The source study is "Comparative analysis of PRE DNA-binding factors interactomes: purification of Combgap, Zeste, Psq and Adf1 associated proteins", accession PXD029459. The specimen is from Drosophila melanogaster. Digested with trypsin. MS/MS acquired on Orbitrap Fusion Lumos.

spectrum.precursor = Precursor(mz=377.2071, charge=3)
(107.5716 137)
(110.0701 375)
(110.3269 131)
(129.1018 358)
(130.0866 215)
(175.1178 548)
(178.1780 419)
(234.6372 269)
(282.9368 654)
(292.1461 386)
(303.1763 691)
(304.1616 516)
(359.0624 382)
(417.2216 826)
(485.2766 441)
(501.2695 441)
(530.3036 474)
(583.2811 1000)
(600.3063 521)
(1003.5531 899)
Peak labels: y1 at 175.1178, b5-NH3++ at 292.1461, y2 at 303.1763, y3 at 417.2216, b4 at 485.2766, y4 at 530.3036, b5-NH3 at 583.2811, b5 at 600.3063
Peptide: KRAEDLNQR 0.99
Formula: C45H80N18O16
Calculated monoisotopic mass: 1128.6000 Da
Mass error: -0.4 ppm
Bond coverage: 5 of 8
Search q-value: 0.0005
Protein match: P24-related-1, isoform A (p24-1, Q9VYT6)
Protein positions: 162-170
Taxon: Drosophila melanogaster
Measured neutral mass: 1128.599 Da
Order taken from the database: K1-E4